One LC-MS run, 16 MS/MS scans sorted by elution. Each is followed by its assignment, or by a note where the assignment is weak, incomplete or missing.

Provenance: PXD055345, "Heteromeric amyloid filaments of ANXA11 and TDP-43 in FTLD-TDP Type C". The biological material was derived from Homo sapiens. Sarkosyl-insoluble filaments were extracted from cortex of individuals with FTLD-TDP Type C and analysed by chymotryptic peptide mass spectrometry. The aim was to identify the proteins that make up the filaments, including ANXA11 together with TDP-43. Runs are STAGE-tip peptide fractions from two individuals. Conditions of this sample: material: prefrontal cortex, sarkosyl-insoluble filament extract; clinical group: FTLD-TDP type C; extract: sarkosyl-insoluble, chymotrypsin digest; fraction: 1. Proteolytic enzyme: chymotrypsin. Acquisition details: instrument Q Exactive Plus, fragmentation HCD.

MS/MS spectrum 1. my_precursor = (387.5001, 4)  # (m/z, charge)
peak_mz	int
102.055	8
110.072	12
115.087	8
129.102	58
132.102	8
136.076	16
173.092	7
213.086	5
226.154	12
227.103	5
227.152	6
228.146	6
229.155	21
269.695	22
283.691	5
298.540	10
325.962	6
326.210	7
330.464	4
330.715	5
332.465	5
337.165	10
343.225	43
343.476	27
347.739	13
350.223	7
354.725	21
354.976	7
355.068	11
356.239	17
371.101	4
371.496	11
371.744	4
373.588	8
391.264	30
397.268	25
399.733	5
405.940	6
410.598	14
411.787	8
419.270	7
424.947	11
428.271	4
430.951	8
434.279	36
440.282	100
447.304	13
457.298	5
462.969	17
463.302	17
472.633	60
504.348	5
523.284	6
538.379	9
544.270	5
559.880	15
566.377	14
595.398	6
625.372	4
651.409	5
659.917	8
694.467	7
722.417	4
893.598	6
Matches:
1. RAKPIKKAPKAEPL - 0.99
PTMs: none
Elemental formula: C71H127N21O17
Precursor error: -0.4 ppm
Measured neutral mass: 1545.971 Da
Ions assigned: y1 (132.102), y2 (229.155), y12++++ (330.715), b2 (228.146), b3 (356.239), b4++ (227.152), b5 (566.377), b5++ (283.691), b6 (694.467), b6++ (347.739), b7++ (411.787), b8 (893.598), b8++ (447.304), b8+++ (298.540), b10++ (559.880), b10+++ (373.588), b11++ (595.398), b11+++ (397.268), b12++ (659.917), b12+++ (440.282), b13+++ (472.633), b12-NH3++ (651.409), a5 (538.379), int KP (226.154), int EP (227.103), int PKAEP (523.284), imm. E (102.055)

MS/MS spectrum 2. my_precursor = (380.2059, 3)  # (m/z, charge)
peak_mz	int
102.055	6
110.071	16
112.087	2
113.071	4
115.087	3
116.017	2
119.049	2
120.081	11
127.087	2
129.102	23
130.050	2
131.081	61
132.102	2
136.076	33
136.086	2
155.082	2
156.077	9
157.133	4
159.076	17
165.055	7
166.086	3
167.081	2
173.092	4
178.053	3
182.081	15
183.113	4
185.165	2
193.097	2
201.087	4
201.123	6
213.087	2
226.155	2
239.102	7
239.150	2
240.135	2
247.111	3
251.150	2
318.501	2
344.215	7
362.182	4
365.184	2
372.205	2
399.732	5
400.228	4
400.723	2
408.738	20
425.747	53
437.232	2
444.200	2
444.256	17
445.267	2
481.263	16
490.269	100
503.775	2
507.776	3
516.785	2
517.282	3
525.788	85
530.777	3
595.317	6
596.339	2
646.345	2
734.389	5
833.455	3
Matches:
1. SAEVRTRVGY picked at isotope +1 - 0.99
PTMs: none
Elemental formula: C48H80N16O16
Measured neutral mass: 1137.596 Da (M+1 peak)
Ions assigned: y1 (182.081), y2 (239.102), y5 (595.317), y7++ (425.747), y8++ (490.269), y9++ (525.788), b2 (159.076), b7++ (400.723), y6-NH3 (734.389), y7-NH3 (833.455), y8-H2O++ (481.263), y9-H2O++ (516.785), a2 (131.081), int AE-CO (173.092), int AE (201.087), imm. E (102.055), imm. R-NH3 (112.087), imm. Y (136.076), y9-H2O++ 13C (517.282)

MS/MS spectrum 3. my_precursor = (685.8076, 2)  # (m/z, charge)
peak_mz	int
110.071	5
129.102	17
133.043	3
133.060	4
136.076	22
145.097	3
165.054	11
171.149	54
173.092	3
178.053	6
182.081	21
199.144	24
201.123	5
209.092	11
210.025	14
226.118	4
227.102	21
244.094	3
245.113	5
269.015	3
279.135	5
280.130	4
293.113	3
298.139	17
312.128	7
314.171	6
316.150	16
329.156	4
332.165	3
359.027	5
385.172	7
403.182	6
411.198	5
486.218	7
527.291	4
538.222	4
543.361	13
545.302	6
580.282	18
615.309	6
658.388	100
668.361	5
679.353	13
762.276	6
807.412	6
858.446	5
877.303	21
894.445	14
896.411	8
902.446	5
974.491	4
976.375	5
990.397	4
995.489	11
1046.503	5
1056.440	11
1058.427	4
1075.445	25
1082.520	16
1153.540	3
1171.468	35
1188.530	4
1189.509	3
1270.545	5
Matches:
1. VVDC(cam)SNREDIY picked at isotope +1 - 0.99
PTMs: carbamidomethylation on C4
Elemental formula: C56H88N16O22S
Measured neutral mass: 1369.601 Da (M+1 peak)
Ions assigned: y1 (182.081), y7 (896.411), y8 (1056.440), y9 (1171.468), y10 (1270.545), b2 (199.144), b3 (314.171), b9 (1075.445), b9++ (538.222), b10 (1188.530), b9-NH3 (1058.427), a2 (171.149), imm. C(cam) (133.043), imm. Y (136.076)

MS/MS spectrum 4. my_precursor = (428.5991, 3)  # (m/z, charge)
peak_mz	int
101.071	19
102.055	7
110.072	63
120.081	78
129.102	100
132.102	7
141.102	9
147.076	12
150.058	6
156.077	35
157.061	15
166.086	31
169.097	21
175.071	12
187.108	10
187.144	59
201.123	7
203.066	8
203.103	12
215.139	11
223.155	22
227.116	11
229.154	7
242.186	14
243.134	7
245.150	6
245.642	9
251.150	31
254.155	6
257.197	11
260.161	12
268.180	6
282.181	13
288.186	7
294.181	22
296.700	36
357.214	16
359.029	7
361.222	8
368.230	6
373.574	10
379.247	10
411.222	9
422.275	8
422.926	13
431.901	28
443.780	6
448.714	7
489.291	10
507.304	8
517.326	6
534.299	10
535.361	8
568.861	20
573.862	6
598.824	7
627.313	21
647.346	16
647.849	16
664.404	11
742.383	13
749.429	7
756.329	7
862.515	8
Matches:
1. HLKQIEIKKF - 0.99
PTMs: none
Elemental formula: C61H102N16O14
Precursor error: -0.5 ppm
Measured neutral mass: 1282.775 Da
Ions assigned: y1 (166.086), y2 (294.181), y3 (422.275), y4 (535.361), y4++ (268.180), y5 (664.404), y8++ (517.326), y9++ (573.862), b2 (251.150), b3 (379.247), b4 (507.304), b4++ (254.155), b6 (749.429), b7 (862.515), b4-H2O (489.291), b4-H2O++ (245.150), b4-NH3++ (245.642), a2 (223.155), precursor-NH3+++ (422.926), imm. Q (101.071), imm. E (102.055), imm. H (110.072), imm. F (120.081)

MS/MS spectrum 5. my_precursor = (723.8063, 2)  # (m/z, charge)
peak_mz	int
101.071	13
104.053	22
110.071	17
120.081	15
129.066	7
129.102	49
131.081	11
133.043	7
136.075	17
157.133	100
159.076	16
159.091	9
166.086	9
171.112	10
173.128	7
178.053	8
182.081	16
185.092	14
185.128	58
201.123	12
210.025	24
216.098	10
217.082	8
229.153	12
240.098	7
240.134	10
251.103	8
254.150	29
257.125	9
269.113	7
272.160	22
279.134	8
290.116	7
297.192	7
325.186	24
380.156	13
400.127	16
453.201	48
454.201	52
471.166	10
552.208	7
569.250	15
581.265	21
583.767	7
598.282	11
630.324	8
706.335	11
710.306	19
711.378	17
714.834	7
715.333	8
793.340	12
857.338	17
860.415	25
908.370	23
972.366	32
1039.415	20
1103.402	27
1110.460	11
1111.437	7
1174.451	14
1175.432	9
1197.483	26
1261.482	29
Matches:
1. ALSAMDM(ox)EQRDY picked at isotope +1 - 0.99
PTMs: oxidation on M7
Elemental formula: C58H92N16O23S2
Measured neutral mass: 1445.598 Da (M+1 peak)
Ions assigned: y1 (182.081), y3 (453.201), y4 (581.265), y5 (710.306), y6 (857.338), y7 (972.366), y8 (1103.402), y8++ (552.208), y9 (1174.451), y10 (1261.482), b2 (185.128), b3 (272.160), y6-CH4SO (793.340), y7-CH4SO (908.370), y8-CH4SO (1039.415), y10-CH4SO (1197.483), b3-H2O (254.150), b4-H2O (325.186), a2 (157.133), int SA-CO (131.081), int SA (159.076), int LS-CO (173.128), int LS (201.123), int SAM (290.116), imm. Q (101.071), imm. M (104.053), imm. Y (136.075)

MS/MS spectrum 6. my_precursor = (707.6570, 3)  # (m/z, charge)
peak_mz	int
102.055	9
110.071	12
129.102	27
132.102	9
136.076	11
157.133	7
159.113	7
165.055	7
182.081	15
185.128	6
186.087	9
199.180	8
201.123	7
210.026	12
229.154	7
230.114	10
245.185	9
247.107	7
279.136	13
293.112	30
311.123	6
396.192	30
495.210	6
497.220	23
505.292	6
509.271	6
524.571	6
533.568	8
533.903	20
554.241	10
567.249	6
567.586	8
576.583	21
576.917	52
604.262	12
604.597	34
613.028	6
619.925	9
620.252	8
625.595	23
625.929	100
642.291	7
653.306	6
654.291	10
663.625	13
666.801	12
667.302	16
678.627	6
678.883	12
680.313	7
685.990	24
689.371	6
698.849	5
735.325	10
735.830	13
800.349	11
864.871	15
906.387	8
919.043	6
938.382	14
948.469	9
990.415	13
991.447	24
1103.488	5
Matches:
1. RREAYDSDNPQHEEM(ox)LL picked at isotope +2 - 0.80
2. RREAYDSDNPQ(deam)HEEM(ox)LL picked at isotope +1 - 0.05
Either deamidation, or the instrument picked a heavier isotope.
Measured neutral mass: 2119.949 Da (M+2 peak)
Ions assigned, assuming the first: y1 (132.102), y2 (245.185), b6++ (396.192), b8++ (497.220), b9++ (554.241), b11++ (666.801), b12++ (735.325), imm. E (102.055), imm. H (110.071), imm. Y (136.076), b11++ 13C (667.302), b12++ 13C (735.830)

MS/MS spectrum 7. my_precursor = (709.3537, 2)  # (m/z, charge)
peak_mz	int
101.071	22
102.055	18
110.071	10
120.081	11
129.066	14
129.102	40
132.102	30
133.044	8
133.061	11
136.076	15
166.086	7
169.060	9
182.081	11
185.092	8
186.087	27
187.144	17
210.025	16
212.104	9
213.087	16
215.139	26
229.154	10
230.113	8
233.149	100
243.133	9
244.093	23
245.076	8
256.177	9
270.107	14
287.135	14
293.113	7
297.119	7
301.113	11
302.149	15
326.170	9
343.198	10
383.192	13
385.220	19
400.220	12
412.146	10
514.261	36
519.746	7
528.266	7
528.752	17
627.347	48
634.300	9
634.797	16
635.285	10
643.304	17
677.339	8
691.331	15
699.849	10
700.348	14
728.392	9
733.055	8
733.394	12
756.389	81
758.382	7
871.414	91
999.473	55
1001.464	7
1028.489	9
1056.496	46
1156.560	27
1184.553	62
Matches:
1. RVEELEDQGQTL picked at isotope +1 - 0.99
PTMs: none
Elemental formula: C58H97N17O24
Measured neutral mass: 1416.693 Da (M+1 peak)
Ions assigned: y1 (132.102), y2 (233.149), b2 (256.177), b3 (385.220), b4 (514.261), b5 (627.347), b6 (756.389), b7 (871.414), b8 (999.473), b9 (1056.496), b9++ (528.752), b10 (1184.553), b11++ (643.304), y2-H2O (215.139), y3-H2O (343.198), y4-H2O (400.220), b9-H2O++ (519.746), b11-H2O++ (634.300), b11-NH3++ (634.797), a6 (728.392), a10 (1156.560), precursor-H2O++ (699.849), int QG (186.087), int QT-H2O (212.104), int QT (230.113), int EL (243.133), int DQ (244.093), int ED (245.076), int GQT (287.135), int DQG (301.113), imm. Q (101.071), imm. E (102.055), precursor-H2O++ 13C (700.348)

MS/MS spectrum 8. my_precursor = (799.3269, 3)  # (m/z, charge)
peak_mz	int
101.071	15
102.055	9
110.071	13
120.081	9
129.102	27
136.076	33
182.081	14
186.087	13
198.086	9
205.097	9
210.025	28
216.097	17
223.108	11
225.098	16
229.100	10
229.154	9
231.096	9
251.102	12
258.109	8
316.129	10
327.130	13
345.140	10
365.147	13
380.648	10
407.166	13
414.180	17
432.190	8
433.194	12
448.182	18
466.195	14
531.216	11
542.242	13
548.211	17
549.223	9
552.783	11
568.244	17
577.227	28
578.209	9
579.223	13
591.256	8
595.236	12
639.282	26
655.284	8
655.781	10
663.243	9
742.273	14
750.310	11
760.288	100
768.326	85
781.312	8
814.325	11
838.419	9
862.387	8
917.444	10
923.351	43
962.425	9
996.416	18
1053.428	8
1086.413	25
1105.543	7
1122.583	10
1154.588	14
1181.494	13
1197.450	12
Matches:
1. SHSQGAAEPMGQQYYPDGHGDY picked at isotope +1 - 0.99
PTMs: none
Elemental formula: C102H139N29O37S
Measured neutral mass: 2394.959 Da (M+1 peak)
Ions assigned: y1 (182.081), y5 (548.211), y6 (663.243), y7 (760.288), y7++ (380.648), y8 (923.351), y9 (1086.413), y14++ (814.325), b2 (225.098), b6 (568.244), b7 (639.282), b8 (768.326), b9++ (433.194), b10 (996.416), b11 (1053.428), b12 (1181.494), b12++ (591.256), b13++ (655.284), y7-H2O (742.273), y10-NH3 (1197.450), b8-H2O (750.310), int QG (186.087), int SQ-H2O (198.086), int SQ (216.097), int PM (229.100), int PDGH (407.166), int PMGQ (414.180), int PMGQQ (542.242), imm. Q (101.071), imm. E (102.055), imm. H (110.071), imm. Y (136.076), b13++ 13C (655.781)

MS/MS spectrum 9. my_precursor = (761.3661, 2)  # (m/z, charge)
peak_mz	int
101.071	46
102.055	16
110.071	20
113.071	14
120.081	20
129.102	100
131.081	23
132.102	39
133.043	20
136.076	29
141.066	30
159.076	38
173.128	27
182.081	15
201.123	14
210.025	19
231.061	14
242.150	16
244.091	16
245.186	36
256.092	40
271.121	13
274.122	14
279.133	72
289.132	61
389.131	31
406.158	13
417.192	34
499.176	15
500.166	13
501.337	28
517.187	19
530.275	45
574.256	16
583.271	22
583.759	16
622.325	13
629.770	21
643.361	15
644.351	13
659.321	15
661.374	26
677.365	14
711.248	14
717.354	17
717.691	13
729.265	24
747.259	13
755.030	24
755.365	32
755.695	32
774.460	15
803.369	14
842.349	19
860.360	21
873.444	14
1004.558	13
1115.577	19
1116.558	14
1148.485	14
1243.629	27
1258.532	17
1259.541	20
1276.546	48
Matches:
1. GTDDQTEIC(cam)KQIL picked at isotope +1 - 0.99
PTMs: carbamidomethylation on C9
Elemental formula: C62H105N17O25S
Measured neutral mass: 1520.718 Da (M+1 peak)
Ions assigned: y1 (132.102), y2 (245.186), y4 (501.337), y5 (661.374), y6 (774.460), y8 (1004.558), b2 (159.076), b4 (389.131), b5 (517.187), b8 (860.360), b10 (1148.485), b11 (1276.546), y5-NH3 (644.351), y9-NH3 (1115.577), b2-H2O (141.066), b3-H2O (256.092), b5-H2O (499.176), b5-NH3 (500.166), b7-H2O (729.265), b8-H2O (842.349), b11-H2O (1258.532), b11-H2O++ (629.770), a2 (131.081), int C(cam)KQ (417.192), int IC(cam)KQ (530.275), imm. Q (101.071), imm. E (102.055), imm. C(cam) (133.043), b11-H2O 13C (1259.541)

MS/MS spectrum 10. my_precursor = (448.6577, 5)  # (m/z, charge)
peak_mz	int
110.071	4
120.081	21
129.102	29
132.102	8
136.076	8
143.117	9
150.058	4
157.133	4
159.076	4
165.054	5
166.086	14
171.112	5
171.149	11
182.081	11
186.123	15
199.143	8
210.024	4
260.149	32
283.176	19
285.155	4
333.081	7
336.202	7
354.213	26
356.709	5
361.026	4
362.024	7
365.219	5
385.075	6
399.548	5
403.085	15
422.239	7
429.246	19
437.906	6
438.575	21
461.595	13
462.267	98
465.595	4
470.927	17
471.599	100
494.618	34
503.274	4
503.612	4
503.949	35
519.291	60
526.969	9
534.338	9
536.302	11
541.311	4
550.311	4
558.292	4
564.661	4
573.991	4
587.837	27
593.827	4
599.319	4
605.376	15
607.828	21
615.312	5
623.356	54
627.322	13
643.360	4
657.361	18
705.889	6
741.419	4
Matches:
1. RSELERESKVVVPPLPGKAF picked at isotope +1 - 0.99
PTMs: none
Elemental formula: C101H168N28O29
Measured neutral mass: 2238.252 Da (M+1 peak)
Ions assigned: y1 (166.086), y3 (365.219), y4 (422.239), y5 (519.291), y5++ (260.149), b5 (615.312), b9++ (558.292), b10++ (607.828), b11++ (657.361), b11+++ (438.575), b12+++ (471.599), b13+++ (503.949), b14+++ (536.302), b15+++ (573.991), b10-NH3++ (599.319), int PGK (283.176), int PGKA (354.213), int PPLPG (462.267), imm. F (120.081)

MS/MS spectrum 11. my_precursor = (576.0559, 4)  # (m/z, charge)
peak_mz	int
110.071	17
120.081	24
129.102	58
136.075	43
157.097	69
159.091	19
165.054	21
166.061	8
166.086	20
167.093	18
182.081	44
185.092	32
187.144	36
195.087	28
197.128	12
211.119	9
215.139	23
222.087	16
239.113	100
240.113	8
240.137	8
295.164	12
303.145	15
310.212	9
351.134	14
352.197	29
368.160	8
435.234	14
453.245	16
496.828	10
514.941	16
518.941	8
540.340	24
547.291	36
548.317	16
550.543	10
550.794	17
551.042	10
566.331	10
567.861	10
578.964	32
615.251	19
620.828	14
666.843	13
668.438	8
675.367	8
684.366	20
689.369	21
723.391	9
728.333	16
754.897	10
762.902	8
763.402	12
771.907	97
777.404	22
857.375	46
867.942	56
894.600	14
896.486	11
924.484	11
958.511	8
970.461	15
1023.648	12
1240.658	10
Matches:
1. THITIPESLRQGKVEDKWY picked at isotope +1 - 0.90
PTMs: none
Elemental formula: C104H162N28O31
Measured neutral mass: 2300.194 Da (M+1 peak)
Ions assigned: y1 (182.081), y2 (368.160), y12++ (754.897), y14++ (867.942), y14+++ (578.964), y15++ (924.484), y18++++ (550.543), b2 (239.113), b3 (352.197), b4 (453.245), b5 (566.331), b4-H2O (435.234), b5-H2O (548.317), b17-NH3++ (958.511), a2 (211.119), imm. H (110.071), imm. Y (136.075), imm. W (159.091), y18++++ 13C (550.794), y18++++ 13C2 (551.042)

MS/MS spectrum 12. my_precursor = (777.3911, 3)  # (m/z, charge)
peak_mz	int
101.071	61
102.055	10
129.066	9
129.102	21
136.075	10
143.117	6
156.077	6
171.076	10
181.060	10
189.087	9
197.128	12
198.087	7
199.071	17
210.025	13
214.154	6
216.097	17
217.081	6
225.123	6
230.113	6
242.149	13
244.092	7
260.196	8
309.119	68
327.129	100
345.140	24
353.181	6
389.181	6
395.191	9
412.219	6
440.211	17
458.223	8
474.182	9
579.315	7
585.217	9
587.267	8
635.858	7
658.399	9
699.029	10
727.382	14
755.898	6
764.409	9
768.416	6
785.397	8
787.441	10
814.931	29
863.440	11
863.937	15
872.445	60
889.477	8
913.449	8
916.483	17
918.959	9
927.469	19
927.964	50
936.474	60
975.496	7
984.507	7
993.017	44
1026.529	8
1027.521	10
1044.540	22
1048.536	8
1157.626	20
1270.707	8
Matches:
1. ESQLQDTQELLQEENRQKL picked at isotope +1 - 0.99
PTMs: none
Elemental formula: C96H161N29O38
Measured neutral mass: 2329.151 Da (M+1 peak)
Ions assigned: y2 (260.196), y5 (658.399), y6 (787.441), y7 (916.483), y8 (1044.540), y9 (1157.626), y9++ (579.315), y10 (1270.707), y10++ (635.858), y12++ (764.409), y13++ (814.931), y14++ (872.445), y15++ (936.474), y16++ (993.017), b2 (217.081), b3 (345.140), b4 (458.223), y8-H2O (1026.529), y8-NH3 (1027.521), y12-NH3++ (755.898), y14-H2O++ (863.440), y14-NH3++ (863.937), y15-H2O++ (927.469), y15-NH3++ (927.964), y16-NH3++ (984.507), y17-NH3++ (1048.536), b2-H2O (199.071), b3-H2O (327.129), b4-H2O (440.211), a1 (102.055), a2 (189.087), int SQ-H2O (198.087), int QL-CO (214.154), int SQ (216.097), int TQ (230.113), int QL (242.149), int QD (244.092), int DTQE (474.182), imm. Q (101.071)

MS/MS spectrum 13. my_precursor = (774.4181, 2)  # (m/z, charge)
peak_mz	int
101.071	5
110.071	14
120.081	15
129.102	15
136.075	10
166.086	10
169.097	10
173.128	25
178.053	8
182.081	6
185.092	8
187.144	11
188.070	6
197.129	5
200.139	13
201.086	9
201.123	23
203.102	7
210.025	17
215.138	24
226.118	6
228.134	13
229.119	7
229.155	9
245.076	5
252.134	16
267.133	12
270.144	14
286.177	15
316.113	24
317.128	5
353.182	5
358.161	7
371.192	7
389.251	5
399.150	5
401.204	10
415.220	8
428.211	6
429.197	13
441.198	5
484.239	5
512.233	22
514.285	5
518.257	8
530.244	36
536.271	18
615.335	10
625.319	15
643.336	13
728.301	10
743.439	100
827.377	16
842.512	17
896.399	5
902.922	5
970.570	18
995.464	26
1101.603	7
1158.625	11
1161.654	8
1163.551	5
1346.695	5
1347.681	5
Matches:
1. SLSTGMQVPSAVRTL picked at isotope +1 - 0.99
PTMs: none
Elemental formula: C65H115N19O22S
Measured neutral mass: 1546.822 Da (M+1 peak)
Ions assigned: y3 (389.251), y7 (743.439), y8 (842.512), y9 (970.570), y10 (1101.603), y11 (1158.625), y13 (1346.695), b2 (201.123), y2-H2O (215.138), b3-H2O (270.144), b4-H2O (371.192), b5-H2O (428.211), a2 (173.128), int GMQ (317.128), imm. Q (101.071)

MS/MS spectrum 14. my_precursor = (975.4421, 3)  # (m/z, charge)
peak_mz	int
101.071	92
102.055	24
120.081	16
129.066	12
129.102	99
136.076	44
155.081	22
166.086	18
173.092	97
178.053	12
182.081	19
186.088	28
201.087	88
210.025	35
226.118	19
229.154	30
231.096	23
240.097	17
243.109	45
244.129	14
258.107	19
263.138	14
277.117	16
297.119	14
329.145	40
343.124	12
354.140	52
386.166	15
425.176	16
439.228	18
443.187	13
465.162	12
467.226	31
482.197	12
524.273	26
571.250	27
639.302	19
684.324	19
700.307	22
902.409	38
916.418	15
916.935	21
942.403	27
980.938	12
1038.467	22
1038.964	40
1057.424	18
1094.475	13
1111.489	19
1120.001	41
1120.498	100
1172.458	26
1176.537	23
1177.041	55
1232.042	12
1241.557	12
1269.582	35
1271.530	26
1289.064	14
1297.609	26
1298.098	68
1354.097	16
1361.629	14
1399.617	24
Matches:
1. AEQGGQIYDEGYLVKVDDSSEDKTEF picked at isotope +2 - 0.99
PTMs: none
Elemental formula: C126H188N30O50
Measured neutral mass: 2923.304 Da (M+2 peak)
Ions assigned: y1 (166.086), y4 (524.273), y5 (639.302), y8 (942.403), y9 (1057.424), y10 (1172.458), y11 (1271.530), y12 (1399.617), y12++ (700.307), y16++ (916.418), y17++ (980.938), y18++ (1038.467), y19++ (1120.001), y20++ (1176.537), y23++ (1297.609), y24++ (1361.629), b2 (201.087), b3 (329.145), b4 (386.166), b5 (443.187), b6 (571.250), b7 (684.324), y2-H2O (277.117), y19-NH3++ (1111.489), y21-NH3++ (1232.042), y23-NH3++ (1289.064), b5-H2O (425.176), a2 (173.092), int QG (186.088), int TE (231.096), int EQ-H2O (240.097), int QGG (243.109), int DK (244.129), int EQ (258.107), int YDEG (465.162), imm. Q (101.071), imm. E (102.055), imm. F (120.081), imm. Y (136.076), y18++ 13C (1038.964), y19++ 13C (1120.498), y20++ 13C (1177.041)

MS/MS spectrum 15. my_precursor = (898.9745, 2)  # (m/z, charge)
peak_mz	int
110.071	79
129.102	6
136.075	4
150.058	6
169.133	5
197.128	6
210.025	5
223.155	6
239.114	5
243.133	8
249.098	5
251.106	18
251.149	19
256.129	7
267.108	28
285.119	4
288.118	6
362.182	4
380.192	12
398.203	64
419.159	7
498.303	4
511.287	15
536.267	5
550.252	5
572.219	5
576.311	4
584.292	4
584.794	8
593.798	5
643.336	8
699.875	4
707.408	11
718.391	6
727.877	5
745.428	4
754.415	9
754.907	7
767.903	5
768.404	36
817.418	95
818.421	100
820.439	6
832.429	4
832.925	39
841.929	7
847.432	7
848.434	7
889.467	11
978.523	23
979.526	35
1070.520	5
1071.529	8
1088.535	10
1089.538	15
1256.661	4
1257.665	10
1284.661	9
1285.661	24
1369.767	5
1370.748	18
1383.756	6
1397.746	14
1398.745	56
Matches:
1. ILDRGFDPSSPVLHEL picked at isotope +2 - 0.90
PTMs: none
Elemental formula: C81H127N21O25
Measured neutral mass: 1795.934 Da (M+2 peak)
Ions assigned: y3 (398.203), y4 (511.287), y6 (707.408), y9 (978.523), b4 (498.303), b7 (817.418), b10 (1088.535), b12 (1284.661), b13 (1397.746), b14++ (767.903), b15++ (832.429), y2-H2O (243.133), y3-H2O (380.192), b10-H2O (1070.520), b11-H2O++ (584.292), a12 (1256.661), precursor-NH3++ (889.467), int PV-CO (169.133), int PV (197.128), int LH-CO (223.155), int HE-CO (239.114), int HE-H2O (249.098), int LH (251.149), int HE (267.108), int PVLHE (576.311), imm. H (110.071), b11-H2O++ 13C (584.794), b14++ 13C (768.404), b7 13C (818.421), b15++ 13C (832.925), y9 13C (979.526), b10-H2O 13C (1071.529), b10 13C (1089.538), a12 13C (1257.665), b12 13C (1285.661), b13 13C (1398.745)

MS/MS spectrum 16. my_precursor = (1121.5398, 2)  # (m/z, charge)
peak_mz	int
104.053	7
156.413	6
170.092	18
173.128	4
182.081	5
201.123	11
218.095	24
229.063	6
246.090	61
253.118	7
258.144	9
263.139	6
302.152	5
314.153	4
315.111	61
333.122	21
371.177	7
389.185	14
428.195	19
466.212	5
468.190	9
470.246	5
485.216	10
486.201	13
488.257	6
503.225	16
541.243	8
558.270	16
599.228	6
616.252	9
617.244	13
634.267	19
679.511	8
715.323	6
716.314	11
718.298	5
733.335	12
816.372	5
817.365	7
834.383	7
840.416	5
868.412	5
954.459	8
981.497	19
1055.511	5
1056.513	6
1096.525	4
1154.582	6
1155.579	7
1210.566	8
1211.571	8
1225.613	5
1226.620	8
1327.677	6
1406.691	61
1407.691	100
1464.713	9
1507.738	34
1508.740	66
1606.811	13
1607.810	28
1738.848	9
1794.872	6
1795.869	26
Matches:
1. NMSLGMVTPVNDLRGSDSIAY picked at isotope +2 - 0.99
PTMs: none
Elemental formula: C94H154N26O33S2
Measured neutral mass: 2241.065 Da (M+2 peak)
Ions assigned: y1 (182.081), y2 (253.118), y8 (868.412), y9 (981.497), y10 (1096.525), y11 (1210.566), y13 (1406.691), y14 (1507.738), y15 (1606.811), y17 (1794.872), b2 (246.090), b3 (333.122), b5 (503.225), b6 (634.267), b7 (733.335), b8 (834.383), b2-NH3 (229.063), b3-H2O (315.111), b4-H2O (428.195), b5-H2O (485.216), b5-NH3 (486.201), b6-H2O (616.252), b6-NH3 (617.244), b7-H2O (715.323), b7-NH3 (716.314), b8-H2O (816.372), a2 (218.095), int SL-CO (173.128), int SL (201.123), int SLG (258.144), int LGM (302.152), int MSLG (389.185), imm. M (104.053), y11 13C (1211.571), y13 13C (1407.691), y14 13C (1508.740), y15 13C (1607.810), y17 13C (1795.869)